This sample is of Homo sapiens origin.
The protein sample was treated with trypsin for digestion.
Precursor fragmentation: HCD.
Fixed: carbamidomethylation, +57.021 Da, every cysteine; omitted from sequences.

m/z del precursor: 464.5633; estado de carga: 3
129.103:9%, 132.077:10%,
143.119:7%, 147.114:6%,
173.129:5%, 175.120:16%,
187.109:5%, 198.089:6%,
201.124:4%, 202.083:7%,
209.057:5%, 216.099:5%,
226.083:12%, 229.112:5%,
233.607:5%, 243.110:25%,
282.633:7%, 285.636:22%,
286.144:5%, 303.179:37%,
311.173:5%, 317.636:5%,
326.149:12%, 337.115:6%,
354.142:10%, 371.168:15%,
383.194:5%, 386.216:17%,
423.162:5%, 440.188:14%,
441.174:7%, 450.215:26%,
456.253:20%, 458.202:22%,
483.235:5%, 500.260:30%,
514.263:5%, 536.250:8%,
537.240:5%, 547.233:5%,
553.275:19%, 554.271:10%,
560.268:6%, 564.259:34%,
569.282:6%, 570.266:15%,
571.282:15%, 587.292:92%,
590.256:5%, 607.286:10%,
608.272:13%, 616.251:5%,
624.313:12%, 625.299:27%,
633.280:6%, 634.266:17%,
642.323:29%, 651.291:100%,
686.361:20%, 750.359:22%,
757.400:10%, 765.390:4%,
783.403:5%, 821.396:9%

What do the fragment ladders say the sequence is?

The precursor, m/z 464.5633 with charge state 3+, has neutral mass 1390.668 Da.

y series | from C-terminus | start H2O + H+ (19.018):
y1 175.120: +156.102 = R
y 303.179: +128.059 = tentatively Q, or A + G, order unknown
y 450.215: +147.036 = M(+15.99)
y 564.259: +114.044 = N
y 651.291: +87.032 = S
y 750.359: +99.068 = V
y 821.396: +71.037 = A
Intact peptide (MH+) less the final y ion: 570.28 = an unassigned stretch

b series read N-terminus first; origin at a proton (1.007):
b2 243.110: +242.103 = tentatively N + Q, order unknown
b3 371.168: +128.058 = Q
b4 458.202: +87.034 = S
b5 571.282: +113.080 = L/I
b6 642.323: +71.041 = A

That gives (242.103 Da)QSLAVSNM[Oxidation](128.059 Da)R; these steps do not settle the rest. I and L are not distinguished.

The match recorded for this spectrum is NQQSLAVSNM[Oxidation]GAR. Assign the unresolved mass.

The gap of 242.103 is NQ, calculated 242.102.
The gap of 128.059 is GA, calculated 128.059.
The whole peptide comes to 1390.662 Da, against 1390.668 measured.

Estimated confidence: confident
Fragment ions:
internal SL-CO 173.129
y1+ 175.120
internal VS 187.109
internal QS-H2O 198.089
internal SL 201.124
internal SN 202.083
internal QS 216.099
b2-NH3+ 226.083
b2+ 243.110
y5++ 282.633
y3+ 303.179
y6-NH3++ 317.636
y6++ 326.149
b3-NH3+ 354.142
b3+ 371.168
y4-CH4SO+ 386.216
b4-H2O+ 440.188
b4-NH3+ 441.174
y4+ 450.215
b4+ 458.202
y5-CH4SO+ 500.260
y5-NH3+ 547.233
b5-H2O+ 553.275
y5+ 564.259
b5+ 571.282
y6-CH4SO+ 587.292
b6-H2O+ 624.313
b6-NH3+ 625.299
y6-H2O+ 633.280
y6-NH3+ 634.266
b6+ 642.323
y6+ 651.291
y7-CH4SO+ 686.361
y7+ 750.359
y8-CH4SO+ 757.400
y8+ 821.396